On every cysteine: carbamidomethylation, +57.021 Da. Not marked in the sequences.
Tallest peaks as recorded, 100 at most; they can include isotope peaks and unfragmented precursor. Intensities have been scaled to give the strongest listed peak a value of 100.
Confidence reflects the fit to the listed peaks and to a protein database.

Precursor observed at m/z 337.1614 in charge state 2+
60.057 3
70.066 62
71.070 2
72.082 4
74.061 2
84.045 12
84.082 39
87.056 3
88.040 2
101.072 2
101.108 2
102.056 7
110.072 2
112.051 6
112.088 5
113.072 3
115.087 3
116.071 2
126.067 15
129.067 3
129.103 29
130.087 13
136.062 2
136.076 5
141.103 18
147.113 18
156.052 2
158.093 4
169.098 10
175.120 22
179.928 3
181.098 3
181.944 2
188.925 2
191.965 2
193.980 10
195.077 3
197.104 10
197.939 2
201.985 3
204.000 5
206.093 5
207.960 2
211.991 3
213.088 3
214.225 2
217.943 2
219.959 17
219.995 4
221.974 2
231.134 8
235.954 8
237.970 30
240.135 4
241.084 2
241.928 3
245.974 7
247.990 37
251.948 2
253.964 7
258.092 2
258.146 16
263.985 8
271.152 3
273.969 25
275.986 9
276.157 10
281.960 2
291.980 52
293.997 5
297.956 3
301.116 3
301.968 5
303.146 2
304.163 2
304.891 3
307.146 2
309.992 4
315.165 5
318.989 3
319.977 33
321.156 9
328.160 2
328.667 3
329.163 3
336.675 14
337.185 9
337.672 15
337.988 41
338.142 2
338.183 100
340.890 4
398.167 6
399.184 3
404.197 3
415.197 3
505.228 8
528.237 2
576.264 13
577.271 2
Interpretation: PAGGDEK
Match probability: 90%
Chemical formula: C27H44N8O12
Monoisotopic mass: 672.3079 Da
Bond coverage: 4 of 6
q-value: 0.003
Protein: Proliferation marker protein Ki-67 (MKI67, P46013)
Protein's organism: Homo sapiens
Precursor neutral mass: 672.308 Da
Order not shown by the fragments: G3-D5
Assignments: 147.113 y1+ +K, 276.157 y2+ +E, 505.228 y5+ +GGD, 576.264 y6+ +A, 169.098 b2+ +PA, 398.167 b5+ +GGD, 129.103 y1-H2O+, 130.087 y1-NH3+, 258.146 y2-H2O+, 141.103 a2+, 328.160 precursor-H2O++, 301.116 internal AGGD, 70.066 imm(P), 84.045 imm(E-H2O), 84.082 imm(K-NH3), 88.040 imm(D), 101.108 imm(K), 102.056 imm(E), 71.070 imm(P) isotope, 577.271 y6+ isotope

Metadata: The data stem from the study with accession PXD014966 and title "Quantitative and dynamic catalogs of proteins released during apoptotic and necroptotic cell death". This sample is of Homo sapiens origin. The digesting enzyme was trypsin. Acquired with HCD fragmentation.